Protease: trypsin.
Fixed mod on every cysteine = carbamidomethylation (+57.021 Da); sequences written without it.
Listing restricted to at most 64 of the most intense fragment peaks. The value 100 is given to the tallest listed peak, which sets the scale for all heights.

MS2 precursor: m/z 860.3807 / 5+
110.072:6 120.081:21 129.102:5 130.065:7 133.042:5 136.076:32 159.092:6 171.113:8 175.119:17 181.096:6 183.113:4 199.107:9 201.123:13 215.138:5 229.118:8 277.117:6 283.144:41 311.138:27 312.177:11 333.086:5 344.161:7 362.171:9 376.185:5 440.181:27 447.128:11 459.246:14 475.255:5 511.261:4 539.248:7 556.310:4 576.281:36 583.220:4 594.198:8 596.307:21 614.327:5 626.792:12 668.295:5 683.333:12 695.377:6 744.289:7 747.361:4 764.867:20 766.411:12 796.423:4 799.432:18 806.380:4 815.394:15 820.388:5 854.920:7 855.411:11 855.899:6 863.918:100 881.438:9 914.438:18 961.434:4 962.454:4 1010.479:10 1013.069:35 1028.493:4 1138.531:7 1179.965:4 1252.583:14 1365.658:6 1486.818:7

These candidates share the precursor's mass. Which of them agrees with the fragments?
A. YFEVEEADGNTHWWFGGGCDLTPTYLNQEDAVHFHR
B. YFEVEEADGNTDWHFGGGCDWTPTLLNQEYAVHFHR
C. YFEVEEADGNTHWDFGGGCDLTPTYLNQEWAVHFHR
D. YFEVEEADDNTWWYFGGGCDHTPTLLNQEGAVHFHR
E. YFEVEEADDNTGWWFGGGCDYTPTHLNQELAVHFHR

Chosen: A (YFEVEEADGNTHWWFGGGCDLTPTYLNQEDAVHFHR). Matched b and y ions stand at 23 for A, 10 for B, 10 for C, 10 for D and 10 for E.

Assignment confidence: 99%
Ion assignments: y14 2+ (863.918), a2 (283.144), y14 3+ (576.281), immonium Y (136.076), b3 (440.181), b2 (311.138), y4 (596.307), immonium F (120.081), y12 2+ (764.867), y15 2+ (914.438), y1 (175.119), y13 2+ (815.394), y10 (1252.583), y3 (459.246), internal EV-CO (201.123), y11 2+ (683.333), y10 2+ (626.792), y6 (766.411), y14-NH3 2+ (855.411), y2 (312.177), y8 (1010.479), y7 (881.438), internal TP (199.107), internal PTY (362.171), internal AV (171.113), internal EV (229.118), internal PTY-H2O (344.161), b4 (539.248), y9 (1138.531), y14-H2O 2+ (854.920), internal FE (277.117), immonium W (159.092), immonium H (110.072), y11 (1365.658), y5 (695.377), internal TP-H2O (181.096), internal PTYL (475.255), immonium C(cam) (133.042), internal LT (215.138), internal GCD (333.086), internal FEV (376.185), b5 (668.295), y13-H2O 2+ (806.380), y16-NH3 2+ (962.454), y17 2+ (1028.493)